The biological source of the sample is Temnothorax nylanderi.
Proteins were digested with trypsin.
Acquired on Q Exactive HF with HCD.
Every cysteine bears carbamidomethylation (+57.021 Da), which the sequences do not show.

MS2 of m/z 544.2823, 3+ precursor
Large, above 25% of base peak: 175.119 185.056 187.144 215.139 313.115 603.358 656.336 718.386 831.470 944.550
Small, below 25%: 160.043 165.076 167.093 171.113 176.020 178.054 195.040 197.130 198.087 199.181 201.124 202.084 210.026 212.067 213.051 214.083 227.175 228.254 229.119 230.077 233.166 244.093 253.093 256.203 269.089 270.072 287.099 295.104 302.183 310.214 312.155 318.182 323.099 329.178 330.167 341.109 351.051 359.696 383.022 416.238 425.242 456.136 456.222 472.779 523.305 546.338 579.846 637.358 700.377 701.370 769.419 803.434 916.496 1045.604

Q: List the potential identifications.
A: DNGADITLIDGGSVKR
ID confidence: high, 90%

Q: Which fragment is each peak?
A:
175.119	y1
187.144	internal-IT-CO
197.130	internal-IT-H2O
199.181	internal-LI-CO
201.124	internal-DI-CO
202.084	a2
212.067	b2-H2O
213.051	b2-NH3
215.139	internal-IT
227.175	internal-LI
229.119	internal-DI
230.077	b2
244.093	internal-GAD
269.089	b3-H2O
270.072	b3-NH3
287.099	b3
302.183	y6^2
312.155	internal-DIT-H2O
330.167	internal-DIT
341.109	b4-NH3
359.696	y7^2
416.238	y8^2
456.136	b5-NH3
472.779	y9^2
523.305	y10^2
546.338	y5
579.846	y11^2
603.358	y6
637.358	y12^2
700.377	y7-H2O
718.386	y7
831.470	y8
944.550	y9
1045.604	y10

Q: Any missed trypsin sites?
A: Missed after K15; count 1.

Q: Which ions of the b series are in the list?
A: b2 and b3.

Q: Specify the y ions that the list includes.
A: y1, y5, y6, y7, y8, y9, y10, y11 and y12.